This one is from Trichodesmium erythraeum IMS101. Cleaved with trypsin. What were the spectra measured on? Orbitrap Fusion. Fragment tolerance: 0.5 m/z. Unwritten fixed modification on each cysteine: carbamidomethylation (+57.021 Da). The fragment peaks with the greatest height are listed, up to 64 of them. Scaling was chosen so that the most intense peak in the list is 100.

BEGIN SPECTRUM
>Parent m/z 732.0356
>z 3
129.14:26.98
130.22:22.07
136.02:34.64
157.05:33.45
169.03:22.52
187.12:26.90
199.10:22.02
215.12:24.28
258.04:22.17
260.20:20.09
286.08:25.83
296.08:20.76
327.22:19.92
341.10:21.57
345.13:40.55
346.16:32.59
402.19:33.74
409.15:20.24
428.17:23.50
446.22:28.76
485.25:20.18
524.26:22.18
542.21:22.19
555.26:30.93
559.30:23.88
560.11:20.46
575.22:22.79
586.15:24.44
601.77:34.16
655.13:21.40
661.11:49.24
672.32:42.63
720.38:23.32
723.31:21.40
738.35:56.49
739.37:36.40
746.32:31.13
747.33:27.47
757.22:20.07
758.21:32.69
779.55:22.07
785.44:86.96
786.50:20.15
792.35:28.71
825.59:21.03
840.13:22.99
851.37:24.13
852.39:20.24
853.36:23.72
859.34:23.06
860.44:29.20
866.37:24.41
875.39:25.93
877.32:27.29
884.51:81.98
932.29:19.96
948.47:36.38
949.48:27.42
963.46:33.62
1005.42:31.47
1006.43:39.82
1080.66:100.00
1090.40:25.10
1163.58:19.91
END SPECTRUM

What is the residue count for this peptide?
Residues: 20.

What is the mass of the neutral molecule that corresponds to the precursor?
By the relation M = (m/z − 1.00728) × 3, M is 2193.085 Da.

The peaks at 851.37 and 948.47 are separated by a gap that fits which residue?
With a residue mass of 97.05, proline (P) matches the gap of 97.10.

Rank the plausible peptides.
- AIQEEADYIGVGPIYETPTK 99%

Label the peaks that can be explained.
345.13 -> y3 | 446.22 -> y4 | 575.22 -> y5 | 738.35 -> y6 | 851.37 -> y7 | 948.47 -> y8 | 877.32 -> y16(2+) | 757.22 -> b7 | 1090.40 -> b10 | 672.32 -> b13(2+) | 875.39 -> b16(2+) | 129.14 -> y1-H2O | 428.17 -> y4-H2O | 296.08 -> b3-NH3 | 157.05 -> a2 | 1005.42 -> y9 or y18(2+) | 136.02 -> immonium Y | 949.48 -> y8 isotope

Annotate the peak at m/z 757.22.
The peak at m/z 757.22 is assigned to b7, which represents the first 7 residues (AIQEEAD), charge 1+.